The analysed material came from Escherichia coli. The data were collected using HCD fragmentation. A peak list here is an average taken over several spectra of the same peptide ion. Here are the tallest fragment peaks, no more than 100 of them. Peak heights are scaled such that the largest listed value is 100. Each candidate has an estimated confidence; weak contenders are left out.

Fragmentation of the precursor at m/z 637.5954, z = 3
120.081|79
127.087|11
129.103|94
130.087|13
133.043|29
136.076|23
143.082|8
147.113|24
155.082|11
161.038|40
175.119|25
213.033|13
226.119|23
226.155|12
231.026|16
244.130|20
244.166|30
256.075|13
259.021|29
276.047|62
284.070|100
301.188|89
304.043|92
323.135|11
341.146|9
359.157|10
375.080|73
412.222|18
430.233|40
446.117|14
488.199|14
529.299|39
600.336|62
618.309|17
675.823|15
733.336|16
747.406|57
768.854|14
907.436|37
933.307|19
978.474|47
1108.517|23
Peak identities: immonium F (120.081); int GP-CO (127.087); y1-H2O (129.103); y1-NH3 (130.087); immonium C(cam) (133.043); int AA (143.082); y1 (147.113); int GP (155.082); y2-H2O (226.155); int DK (244.130); y2 (244.166); a2 (276.047); y3 (301.188); b2 (304.043); int DDK (359.157); b3 (375.080); y4-H2O (412.222); y4 (430.233); b4 (446.117); int DDKE (488.199); y5 (529.299); y6 (600.336); y11++ (618.309); y12++ (675.823); y13++ (733.336); y7 (747.406); y14++ (768.854); y8 (907.436); b8 (933.307); y9 (978.474)
Best match: C(+39.99)C(+57.02)AADDKEAC(+57.02)FAVEGPK (0.99)
Modifications: cyclised carbamidomethylation on C1, carbamidomethylation on C2 and carbamidomethylation on C10; Matched intensity: 77%; Order not shown by the fragments: C1-C2, K7-E8